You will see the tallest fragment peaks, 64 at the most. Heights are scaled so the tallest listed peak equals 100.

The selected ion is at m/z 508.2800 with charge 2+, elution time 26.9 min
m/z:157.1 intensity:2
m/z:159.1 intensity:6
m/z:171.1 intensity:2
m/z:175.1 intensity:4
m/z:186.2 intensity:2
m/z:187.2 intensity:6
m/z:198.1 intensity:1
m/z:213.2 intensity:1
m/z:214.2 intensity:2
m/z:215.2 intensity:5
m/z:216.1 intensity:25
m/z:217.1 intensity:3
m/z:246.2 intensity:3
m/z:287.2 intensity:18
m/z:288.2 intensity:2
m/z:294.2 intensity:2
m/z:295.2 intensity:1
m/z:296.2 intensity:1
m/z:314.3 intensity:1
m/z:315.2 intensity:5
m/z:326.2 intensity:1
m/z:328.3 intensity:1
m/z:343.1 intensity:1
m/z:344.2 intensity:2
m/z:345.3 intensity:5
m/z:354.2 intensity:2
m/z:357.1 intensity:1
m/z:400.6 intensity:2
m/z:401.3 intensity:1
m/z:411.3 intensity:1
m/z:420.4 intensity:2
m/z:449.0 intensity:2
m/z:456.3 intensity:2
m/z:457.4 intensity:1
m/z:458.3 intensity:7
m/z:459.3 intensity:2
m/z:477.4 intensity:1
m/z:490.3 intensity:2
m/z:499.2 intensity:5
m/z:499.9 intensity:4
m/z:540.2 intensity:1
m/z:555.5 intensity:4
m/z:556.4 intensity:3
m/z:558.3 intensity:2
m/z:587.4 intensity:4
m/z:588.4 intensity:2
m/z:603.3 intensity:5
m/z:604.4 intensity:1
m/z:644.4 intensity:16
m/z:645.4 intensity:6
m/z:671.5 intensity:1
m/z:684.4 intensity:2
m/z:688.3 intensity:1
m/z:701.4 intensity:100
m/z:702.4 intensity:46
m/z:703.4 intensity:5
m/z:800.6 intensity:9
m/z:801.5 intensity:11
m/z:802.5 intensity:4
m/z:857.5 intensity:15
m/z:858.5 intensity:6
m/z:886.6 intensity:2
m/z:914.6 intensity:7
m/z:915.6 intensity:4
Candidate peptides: {"TGGVGGEIVAR": 0.99}
Matched intensity: 74%
Order not fixed by the main ion series: none
Peak labels:
m/z:157.1 intensity:2 label:y1-H2O
m/z:159.1 intensity:6 label:b2
m/z:171.1 intensity:2 label:unassigned
m/z:175.1 intensity:4 label:y1
m/z:186.2 intensity:2 label:unassigned
m/z:187.2 intensity:6 label:unassigned
m/z:198.1 intensity:1 label:unassigned
m/z:213.2 intensity:1 label:unassigned
m/z:214.2 intensity:2 label:unassigned
m/z:215.2 intensity:5 label:unassigned
m/z:216.1 intensity:25 label:b3
m/z:217.1 intensity:3 label:unassigned
m/z:246.2 intensity:3 label:y2
m/z:287.2 intensity:18 label:a4
m/z:288.2 intensity:2 label:unassigned
m/z:294.2 intensity:2 label:unassigned
m/z:295.2 intensity:1 label:unassigned
m/z:296.2 intensity:1 label:unassigned
m/z:314.3 intensity:1 label:unassigned
m/z:315.2 intensity:5 label:b4
m/z:326.2 intensity:1 label:unassigned
m/z:328.3 intensity:1 label:unassigned
m/z:343.1 intensity:1 label:unassigned
m/z:344.2 intensity:2 label:unassigned
m/z:345.3 intensity:5 label:y3
m/z:354.2 intensity:2 label:b5-H2O
m/z:357.1 intensity:1 label:unassigned
m/z:400.6 intensity:2 label:unassigned
m/z:401.3 intensity:1 label:unassigned
m/z:411.3 intensity:1 label:unassigned
m/z:420.4 intensity:2 label:unassigned
m/z:449.0 intensity:2 label:unassigned
m/z:456.3 intensity:2 label:unassigned
m/z:457.4 intensity:1 label:unassigned
m/z:458.3 intensity:7 label:y4
m/z:459.3 intensity:2 label:y4 iso1
m/z:477.4 intensity:1 label:unassigned
m/z:490.3 intensity:2 label:unassigned
m/z:499.2 intensity:5 label:unassigned
m/z:499.9 intensity:4 label:unassigned
m/z:540.2 intensity:1 label:unassigned
m/z:555.5 intensity:4 label:unassigned
m/z:556.4 intensity:3 label:unassigned
m/z:558.3 intensity:2 label:unassigned
m/z:587.4 intensity:4 label:y5
m/z:588.4 intensity:2 label:y5 iso1
m/z:603.3 intensity:5 label:unassigned
m/z:604.4 intensity:1 label:unassigned
m/z:644.4 intensity:16 label:y6
m/z:645.4 intensity:6 label:y6 iso1
m/z:671.5 intensity:1 label:unassigned
m/z:684.4 intensity:2 label:unassigned
m/z:688.3 intensity:1 label:unassigned
m/z:701.4 intensity:100 label:y7
m/z:702.4 intensity:46 label:y7 iso1
m/z:703.4 intensity:5 label:unassigned
m/z:800.6 intensity:9 label:y8
m/z:801.5 intensity:11 label:unassigned
m/z:802.5 intensity:4 label:unassigned
m/z:857.5 intensity:15 label:y9
m/z:858.5 intensity:6 label:y9 iso1
m/z:886.6 intensity:2 label:unassigned
m/z:914.6 intensity:7 label:y10
m/z:915.6 intensity:4 label:y10 iso1

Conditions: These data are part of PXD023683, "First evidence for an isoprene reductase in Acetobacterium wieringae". Sample details: organism: enrichment culture (Acetobacterium wieringae and Comamonas sp.); material: cells; medium: H2/bicarbonate minimal medium; treatment: isoprene; time: 10 days. Peptides were generated by digestion with trypsin. How were the spectra acquired? On Orbitrap Fusion Lumos, using HCD. Fragment masses are of low resolution, good to about 0.5 m/z.